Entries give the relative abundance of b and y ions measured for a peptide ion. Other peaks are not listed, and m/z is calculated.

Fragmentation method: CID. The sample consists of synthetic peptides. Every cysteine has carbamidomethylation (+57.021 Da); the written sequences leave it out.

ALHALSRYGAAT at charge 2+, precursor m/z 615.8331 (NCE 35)
[1111.601,2] "b_11"
[1046.538,1] "y_10"
[1040.564,4] "b_10"
[969.526,6] "b_9"
[912.505,7] "b_8"
[909.479,25] "y_9"
[838.442,23] "y_8"
[749.442,8] "b_7"
[725.358,22] "y_7"
[638.326,5] "y_6"
[593.341,13] "b_6"
[580.315,7] "y_11^2"
[556.304,100] "b_11^2"
[523.773,73] "y_10^2"
[520.785,47] "b_10^2"
[506.309,14] "b_5"
[485.267,9] "b_9^2"
[482.225,5] "y_5"
[456.756,3] "b_8^2"
[455.243,2] "y_9^2"
[393.224,13] "b_4"
[363.182,5] "y_7^2"
[322.187,13] "b_3"

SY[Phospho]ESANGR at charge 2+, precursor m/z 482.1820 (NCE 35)
[876.325,4] "y_7"
[789.245,5] "b_7"
[732.224,5] "b_6"
[633.295,100] "y_6"
[618.181,7] "b_5"
[547.144,14] "b_4"
[504.252,65] "y_5"
[460.112,58] "b_3"
[438.666,5] "y_7^2"
[417.220,27] "y_4"
[346.183,30] "y_3"
[331.069,71] "b_2"
[317.151,2] "y_6^2"
[252.630,3] "y_5^2"
[232.140,14] "y_2"
[175.119,4] "y_1"

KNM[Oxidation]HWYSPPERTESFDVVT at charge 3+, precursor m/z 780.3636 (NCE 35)
[1110.513,22] "b_18^2"
[1060.978,100] "b_17^2"
[1053.521,1] "y_9"
[1011.444,28] "b_16^2"
[975.455,7] "y_16^2"
[963.414,2] "b_7"
[953.931,4] "b_15^2"
[906.926,1] "y_15^2"
[880.396,1] "b_14^2"
[876.382,3] "b_6"
[836.880,2] "b_13^2"
[772.359,3] "b_12^2"
[732.354,6] "y_13^2"
[721.835,13] "b_11^2"
[713.319,2] "b_5"
[688.838,4] "y_12^2"
[643.785,1] "b_10^2"
[530.737,1] "b_8^2"
[482.211,1] "b_7^2"

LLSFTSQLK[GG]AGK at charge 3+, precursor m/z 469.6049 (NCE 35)
[777.414,2] "b_7"
[758.452,2] "y_6"
[649.356,1] "b_6"
[647.362,20] "y_11^2"
[630.393,11] "y_5"
[602.340,4] "b_10^2"
[590.820,100] "y_10^2"
[566.822,3] "b_9^2"
[562.324,4] "b_5"
[547.304,10] "y_9^2"
[517.309,14] "y_4"
[473.769,3] "y_8^2"
[461.276,7] "b_4"
[423.246,6] "y_7^2"
[379.730,2] "y_6^2"
[315.700,3] "y_5^2"
[314.207,3] "b_3"
[275.171,14] "y_3"
[259.158,2] "y_4^2"
[227.175,17] "b_2"
[204.134,4] "y_2"
[147.113,2] "y_1"

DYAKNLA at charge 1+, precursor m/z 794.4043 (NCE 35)
[705.357,100] "b_6"
[679.377,20] "y_6"
[592.273,28] "b_5"
[516.314,13] "y_5"
[478.230,12] "b_4"
[445.277,14] "y_4"
[350.135,11] "b_3"
[279.098,7] "b_2"

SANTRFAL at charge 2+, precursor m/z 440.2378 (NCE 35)
[748.374,98] "b_7"
[721.399,100] "y_6"
[677.337,31] "b_6"
[607.356,25] "y_5"
[530.268,32] "b_5"
[506.309,15] "y_4"
[396.722,2] "y_7^2"
[374.690,55] "b_7^2"
[374.167,7] "b_4"
[361.203,45] "y_6^2"
[350.207,21] "y_3"
[339.172,2] "b_6^2"
[273.119,3] "b_3"
[203.139,17] "y_2"
[159.076,27] "b_2"
[132.102,18] "y_1"

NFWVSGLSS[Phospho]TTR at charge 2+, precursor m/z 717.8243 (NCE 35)
[1260.530,3] "b_11"
[1173.530,34] "y_10"
[1159.482,3] "b_10"
[1058.434,1] "b_9"
[987.451,48] "y_9"
[891.436,1] "b_8"
[888.382,100] "y_8"
[804.404,17] "b_7"
[801.350,31] "y_7"
[744.329,7] "y_6"
[691.320,11] "b_6"
[660.803,83] "y_11^2"
[634.298,20] "b_5"
[631.245,32] "y_5"
[587.269,65] "y_10^2"
[547.266,42] "b_4"
[544.213,2] "y_4"
[494.229,8] "y_9^2"
[448.198,75] "b_3"
[401.179,4] "y_7^2"
[377.214,4] "y_3"
[276.167,5] "y_2"
[262.119,10] "b_2"

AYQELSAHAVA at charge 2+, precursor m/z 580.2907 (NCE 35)
[971.458,22] "b_9"
[900.421,2] "b_8"
[797.415,6] "y_8"
[692.325,2] "b_6"
[668.373,2] "y_7"
[605.293,2] "b_5"
[555.289,5] "y_6"
[544.772,2] "y_10^2"
[535.767,100] "b_10^2"
[492.209,2] "b_4"
[486.233,17] "b_9^2"
[468.257,1] "y_5"
[463.241,2] "y_9^2"
[450.714,4] "b_8^2"

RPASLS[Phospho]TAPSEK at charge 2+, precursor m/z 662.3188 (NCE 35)
[1177.525,8] "b_11"
[1167.529,2] "y_11"
[1070.477,100] "y_10"
[1048.482,4] "b_10"
[999.439,23] "y_9"
[961.450,2] "b_9"
[912.407,2] "y_8"
[864.398,27] "b_8"
[799.323,7] "y_7"
[793.360,3] "b_7"
[692.313,1] "b_6"
[632.325,41] "y_6"
[589.266,6] "b_11^2"
[584.268,4] "y_11^2"
[535.742,5] "y_10^2"
[531.277,11] "y_5"
[525.314,6] "b_5"
[524.745,3] "b_10^2"
[500.223,6] "y_9^2"
[481.229,1] "b_9^2"
[460.240,79] "y_4"
[456.707,4] "y_8^2"
[432.702,1] "b_8^2"
[412.230,3] "b_4"
[397.184,3] "b_7^2"
[363.187,2] "y_3"
[346.660,2] "b_6^2"
[325.198,3] "b_3"
[316.666,2] "y_6^2"
[276.155,4] "y_2"
[254.161,83] "b_2"

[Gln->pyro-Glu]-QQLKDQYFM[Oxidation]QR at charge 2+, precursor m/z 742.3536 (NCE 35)
[1309.588,3] "b_10"
[1244.609,1] "y_9"
[1181.530,1] "b_9"
[1131.525,8] "y_8"
[1034.494,7] "b_8"
[1003.430,100] "y_7"
[888.403,64] "y_6"
[887.426,13] "b_7"
[760.345,34] "y_5"
[724.362,21] "b_6"
[622.808,27] "y_9^2"
[597.281,46] "y_4"
[596.304,54] "b_5"
[591.268,14] "b_9^2"
[566.266,29] "y_8^2"
[481.277,5] "b_4"
[450.213,15] "y_3"
[353.182,6] "b_3"
[303.178,8] "y_2"
[240.098,3] "b_2"

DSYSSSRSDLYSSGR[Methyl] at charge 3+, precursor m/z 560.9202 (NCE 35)
[1098.470,11] "b_10"
[985.386,9] "b_9"
[898.427,3] "y_8"
[870.359,2] "b_8"
[811.394,1] "y_7"
[783.327,2] "b_7"
[739.847,63] "y_13^2"
[718.302,3] "b_13^2"
[696.367,9] "y_6"
[674.786,13] "b_12^2"
[658.315,100] "y_12^2"
[631.270,52] "b_11^2"
[627.226,1] "b_6"
[614.799,36] "y_11^2"
[583.283,64] "y_5"
[571.283,18] "y_10^2"
[549.739,74] "b_10^2"
[527.767,8] "y_9^2"
[493.197,42] "b_9^2"
[453.162,12] "b_4"
[449.717,2] "y_8^2"
[435.683,4] "b_8^2"
[420.220,90] "y_4"
[406.201,2] "y_7^2"
[392.167,3] "b_7^2"
[366.130,8] "b_3"
[348.687,5] "y_6^2"
[333.188,20] "y_3"
[292.145,12] "y_5^2"
[246.156,6] "y_2"
[203.066,4] "b_2"

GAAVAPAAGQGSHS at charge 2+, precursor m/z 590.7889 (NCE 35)
[981.475,2] "y_11"
[938.469,1] "b_12"
[882.406,37] "y_10"
[811.369,100] "y_9"
[794.416,4] "b_10"
[714.317,2] "y_8"
[666.357,2] "b_9"
[643.279,4] "y_7"
[609.336,6] "b_8"
[572.242,22] "y_6"
[562.278,2] "y_13^2"
[538.298,11] "b_7"
[526.760,5] "y_12^2"
[515.221,2] "y_5"
[491.241,5] "y_11^2"
[467.261,2] "b_6"
[441.707,6] "y_10^2"
[406.188,6] "y_9^2"
[387.162,3] "y_4"
[370.208,30] "b_5"
[299.171,9] "b_4"
[243.109,3] "y_2"
[200.103,5] "b_3"